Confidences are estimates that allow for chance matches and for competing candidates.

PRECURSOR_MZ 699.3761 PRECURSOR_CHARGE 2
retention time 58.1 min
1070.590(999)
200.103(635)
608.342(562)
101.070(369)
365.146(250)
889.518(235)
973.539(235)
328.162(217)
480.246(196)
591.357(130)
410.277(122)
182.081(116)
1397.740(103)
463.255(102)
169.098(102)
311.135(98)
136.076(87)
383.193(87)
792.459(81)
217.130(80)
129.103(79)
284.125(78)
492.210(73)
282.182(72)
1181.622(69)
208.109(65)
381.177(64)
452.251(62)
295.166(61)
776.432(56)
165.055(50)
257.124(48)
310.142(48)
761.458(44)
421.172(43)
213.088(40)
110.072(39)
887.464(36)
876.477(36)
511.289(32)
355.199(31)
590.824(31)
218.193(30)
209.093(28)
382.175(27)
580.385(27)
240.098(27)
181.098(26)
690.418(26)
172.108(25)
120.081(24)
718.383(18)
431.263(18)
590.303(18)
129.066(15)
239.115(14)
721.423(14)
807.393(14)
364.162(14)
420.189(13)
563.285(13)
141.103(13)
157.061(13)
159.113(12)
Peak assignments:
| m/z | ion |
|---|---|
| 101.070 | immonium Q |
| 136.076 | immonium Y |
| 141.103 | internal-PA-CO |
| 169.098 | internal-PA |
| 172.108 | a2 |
| 182.081 | y1 |
| 200.103 | b2 |
| 213.088 | internal-PD |
| 257.124 | internal-QQ |
| 282.182 | internal-PAI |
| 284.125 | internal-PDA |
| 295.166 | y2 |
| 310.142 | internal-PPD |
| 311.135 | b3-NH3 |
| 328.162 | b3 |
| 381.177 | internal-PPDA |
| 383.193 | internal-PDAV |
| 410.277 | internal-KPAI |
| 463.255 | y4 |
| 480.246 | internal-PPDAV |
| 511.289 | internal-PDAVK |
| 590.824 | y11-H2O++ |
| 608.342 | internal-PPDAVK |
| 690.418 | y6 |
| 761.458 | y7 |
| 807.393 | b8 |
| 876.477 | y8 |
| 973.539 | y9 |
| 1070.590 | y10 |
| 1181.622 | y11-NH3 |
| 1397.740 | prec |
Leading candidate: AQQPPDAVKPAIY
Chance of being right: 99%
Could also be: nothing close
Share of listed intensity explained: 74% | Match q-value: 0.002 | Protein match: General transcription factor 3C polypeptide 2 (GTF3C2, Q8WUA4) | Protein positions: 521-533 | Neutral mass: 1396.738 Da | Order taken from the database: A1-Q2, P10-A11

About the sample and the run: In terms of species, the sample is from Homo sapiens. No protease was used to prepare these peptides. Acquisition was done on orbitrap.